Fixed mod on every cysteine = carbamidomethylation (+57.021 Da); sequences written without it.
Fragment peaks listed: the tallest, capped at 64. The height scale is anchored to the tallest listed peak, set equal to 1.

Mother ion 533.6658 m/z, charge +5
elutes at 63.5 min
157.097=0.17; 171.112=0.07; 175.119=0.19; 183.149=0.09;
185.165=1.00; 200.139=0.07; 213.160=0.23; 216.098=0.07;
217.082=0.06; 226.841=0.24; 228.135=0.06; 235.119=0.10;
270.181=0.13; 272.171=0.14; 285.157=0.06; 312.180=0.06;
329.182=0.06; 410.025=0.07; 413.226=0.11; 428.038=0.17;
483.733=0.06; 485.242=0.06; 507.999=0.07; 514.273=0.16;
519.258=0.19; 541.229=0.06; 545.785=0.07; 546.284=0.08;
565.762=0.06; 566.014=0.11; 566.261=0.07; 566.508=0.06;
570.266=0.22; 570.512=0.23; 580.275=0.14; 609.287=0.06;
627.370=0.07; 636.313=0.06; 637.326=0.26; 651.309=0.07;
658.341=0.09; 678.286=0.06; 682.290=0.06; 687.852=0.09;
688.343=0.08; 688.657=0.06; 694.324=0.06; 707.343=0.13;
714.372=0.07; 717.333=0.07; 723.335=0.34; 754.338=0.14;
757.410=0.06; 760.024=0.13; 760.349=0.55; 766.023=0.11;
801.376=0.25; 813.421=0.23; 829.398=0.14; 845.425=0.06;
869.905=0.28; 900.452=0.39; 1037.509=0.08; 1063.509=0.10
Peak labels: y1 at 175.119 | y2 at 312.180 | y3 at 413.226 | y4 at 514.273 | y7 at 813.421 | y8 at 900.452 | y9 at 1037.509 | y9^2+ at 519.258 | y11^2+ at 636.313 | y13^2+ at 707.343 | y15^2+ at 801.376 | y16^2+ at 869.905 | y16^3+ at 580.275 | y18^3+ at 651.309 | y19^3+ at 694.324 | y20^3+ at 723.335 | y21^3+ at 766.023 | b2 at 213.160 | b3 at 270.181 | b14-H2O^2+ at 688.343 | a2 at 185.165 | internal GV at 157.097 | internal IG at 171.112 | internal VQ-CO at 200.139 | internal QS at 216.098 | internal SE at 217.082 | internal VQ at 228.135 | internal GVQ at 285.157
Proposed peptide: VIGVQSENVHGMAASFHSGEITTHR
P(correct): 99%
Elemental formula: C113H178N36O37S
Theoretical neutral mass: 2663.2874 Da
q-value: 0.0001

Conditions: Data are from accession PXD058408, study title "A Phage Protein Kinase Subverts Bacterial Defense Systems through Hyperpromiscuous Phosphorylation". This sample is of Escherichia coli origin. Recorded for this sample: material: cells. Digestion protease: trypsin. Precursor fragmentation: HCD.